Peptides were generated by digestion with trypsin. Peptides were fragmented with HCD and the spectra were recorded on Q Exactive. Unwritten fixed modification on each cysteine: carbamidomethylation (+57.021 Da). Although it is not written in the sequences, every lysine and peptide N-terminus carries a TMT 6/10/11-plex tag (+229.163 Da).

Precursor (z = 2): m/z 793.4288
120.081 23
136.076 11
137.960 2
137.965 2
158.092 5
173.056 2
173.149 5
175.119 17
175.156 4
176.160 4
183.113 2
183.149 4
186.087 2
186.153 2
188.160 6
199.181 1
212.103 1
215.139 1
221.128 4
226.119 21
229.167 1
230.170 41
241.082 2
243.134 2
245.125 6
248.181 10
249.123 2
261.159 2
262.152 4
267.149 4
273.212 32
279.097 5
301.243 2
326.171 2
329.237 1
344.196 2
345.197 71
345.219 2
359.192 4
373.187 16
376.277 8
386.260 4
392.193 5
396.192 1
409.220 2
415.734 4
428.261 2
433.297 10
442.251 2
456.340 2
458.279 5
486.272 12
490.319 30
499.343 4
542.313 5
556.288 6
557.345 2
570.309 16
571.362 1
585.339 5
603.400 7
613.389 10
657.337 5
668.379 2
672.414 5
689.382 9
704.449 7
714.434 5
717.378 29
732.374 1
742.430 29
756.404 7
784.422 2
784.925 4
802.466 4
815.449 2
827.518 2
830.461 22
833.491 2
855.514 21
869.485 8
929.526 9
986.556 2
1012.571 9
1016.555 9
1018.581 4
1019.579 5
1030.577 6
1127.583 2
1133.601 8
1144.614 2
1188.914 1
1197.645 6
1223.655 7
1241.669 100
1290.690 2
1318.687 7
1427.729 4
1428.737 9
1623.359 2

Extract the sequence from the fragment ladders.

Since the precursor at m/z 793.4288 has charge 2+, its neutral mass is 1584.843 Da.

y ions, from the C-terminus, starting at water plus a proton (19.018):
y1 175.119: +156.101 = R
y2 262.152: +87.033 = S
y3 409.220: +147.068 = F
y4 556.288: +147.068 = F
y5 657.337: +101.049 = T
y6 756.404: +99.067 = V
y7 869.485: +113.081 = L/I
y8 1016.555: +147.070 = F
y9 1144.614: +128.059 = Q
y10 1241.669: +97.055 = P
From the last y ion to the intact peptide (MH+): 344.18 = D with the terminal +229.16

Series: b; read from: N-terminus; start: a proton (1.007):
b1 345.197: +344.190 = D with the terminal +229.16
b2 442.251: +97.054 = P
b3 570.309: +128.058 = Q
b4 717.378: +147.069 = F
b5 830.461: +113.083 = L/I
b6 929.526: +99.065 = V
b7 1030.577: +101.051 = T

The match is DPQFLVTFFSR (calculated mass 1584.850 Da). Telling L from I takes more than these masses.

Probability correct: 0.99
Identified fragments: 120.081: Imm-F, 158.092: y1-NH3, 175.119: y1, 221.128: internal TF-CO, 226.119: internal PQ, 230.170: whole tag, 245.125: y2-NH3, 249.123: internal TF, 261.159: internal FL, 262.152: y2, 345.197: b1, 373.187: internal PQF, 392.193: y3-NH3, 396.192: internal TFF, 409.220: y3, 442.251: b2, 486.272: internal PQFL, 542.313: a3, 556.288: y4, 570.309: b3, 585.339: internal PQFLV, 657.337: y5, 689.382: a4, 717.378: b4, 756.404: y6, 784.422: parent-H2O^2, 784.925: parent-NH3^2, 802.466: a5, 830.461: b5, 869.485: y7, 929.526: b6, 1012.571: b7-H2O, 1016.555: y8, 1030.577: b7, 1127.583: y9-NH3, 1144.614: y9, 1223.655: y10-H2O, 1241.669: y10